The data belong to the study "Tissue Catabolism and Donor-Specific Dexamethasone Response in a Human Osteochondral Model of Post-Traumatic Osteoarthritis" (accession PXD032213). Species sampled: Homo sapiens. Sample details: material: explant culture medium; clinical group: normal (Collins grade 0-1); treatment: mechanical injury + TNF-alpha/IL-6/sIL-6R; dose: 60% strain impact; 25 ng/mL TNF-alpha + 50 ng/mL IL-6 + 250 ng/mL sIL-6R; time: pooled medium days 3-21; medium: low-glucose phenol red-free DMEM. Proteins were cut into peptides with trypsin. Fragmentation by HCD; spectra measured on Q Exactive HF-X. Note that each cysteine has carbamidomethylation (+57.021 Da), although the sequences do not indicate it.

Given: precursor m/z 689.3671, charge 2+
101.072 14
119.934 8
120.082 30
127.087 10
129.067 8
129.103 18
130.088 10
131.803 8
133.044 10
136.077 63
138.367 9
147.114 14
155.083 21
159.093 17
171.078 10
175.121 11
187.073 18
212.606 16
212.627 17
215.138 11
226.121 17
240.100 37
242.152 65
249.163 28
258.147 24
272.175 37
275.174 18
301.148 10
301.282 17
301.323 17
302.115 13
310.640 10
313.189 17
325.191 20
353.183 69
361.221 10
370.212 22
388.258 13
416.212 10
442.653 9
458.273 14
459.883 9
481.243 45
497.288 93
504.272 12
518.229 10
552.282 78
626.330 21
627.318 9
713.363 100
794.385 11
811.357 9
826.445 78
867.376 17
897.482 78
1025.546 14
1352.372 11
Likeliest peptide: [Gln->pyro-Glu]-QQLQALSEPQPR, probability 99%
Modified residues: cyclisation to pyroglutamate on the N-terminus | Chemical formula: C59H96N18O20 | Calculated monoisotopic mass: 1376.7048 Da | Error: +10.7 ppm | Explained intensity: 59% | Source protein: Golgi membrane protein 1 (GOLM1, Q8NBJ4) | Taxon: Homo sapiens
Fragment matches: 175.12 is y1, 272.18 is y2, 497.29 is y4, 626.33 is y5, 713.36 is y6, 826.45 is y7, 897.48 is y8, 1025.55 is y9, 240.10 is b2, 353.18 is b3, 481.24 is b4, 552.28 is b5, 504.27 is y9-H2O++, 325.19 is a3, 226.12 is int. PQ, 242.15 is int. QL, 313.19 is int. LQA, 370.21 is int. QLQ, 101.07 is imm. Q